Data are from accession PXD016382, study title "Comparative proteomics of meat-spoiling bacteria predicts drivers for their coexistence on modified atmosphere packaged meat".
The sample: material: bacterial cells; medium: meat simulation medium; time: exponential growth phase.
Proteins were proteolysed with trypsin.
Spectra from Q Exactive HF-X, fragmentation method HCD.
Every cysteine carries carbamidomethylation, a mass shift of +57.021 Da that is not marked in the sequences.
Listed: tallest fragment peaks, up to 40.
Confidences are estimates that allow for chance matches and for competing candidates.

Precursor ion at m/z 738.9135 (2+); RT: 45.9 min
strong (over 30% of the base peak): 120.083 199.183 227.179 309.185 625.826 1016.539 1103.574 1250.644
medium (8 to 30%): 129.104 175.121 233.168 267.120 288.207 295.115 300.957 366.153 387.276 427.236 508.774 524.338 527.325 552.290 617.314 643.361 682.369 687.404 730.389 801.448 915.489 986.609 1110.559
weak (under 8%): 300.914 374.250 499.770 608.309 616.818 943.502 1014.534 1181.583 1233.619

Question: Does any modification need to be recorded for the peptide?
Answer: Nope.

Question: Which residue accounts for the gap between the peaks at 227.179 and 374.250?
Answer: The peaks are 147.071 apart, matching phenylalanine (F) with residue mass 147.068.

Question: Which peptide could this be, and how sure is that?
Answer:
#1 ILFSTNNYHVLR: 99%

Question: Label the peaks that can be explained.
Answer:
| m/z | ion |
|---|---|
| 175.12 | y1 +R |
| 288.21 | y2 +L |
| 387.28 | y3 +V |
| 524.34 | y4 +H |
| 687.40 | y5 +Y |
| 801.45 | y6 +N |
| 915.49 | y7 +N |
| 1016.54 | y8 +T |
| 508.77 | y8++ |
| 1103.57 | y9 +S |
| 552.29 | y9++ |
| 1250.64 | y10 +F |
| 625.83 | y10++ |
| 682.37 | y11++ +L |
| 227.18 | b2 +IL |
| 374.25 | b3 +F |
| 499.77 | y8-H2O++ |
| 1233.62 | y10-NH3 |
| 616.82 | y10-H2O++ |
| 617.31 | y10-NH3++ |
| 199.18 | a2 |
| 120.08 | imm. F |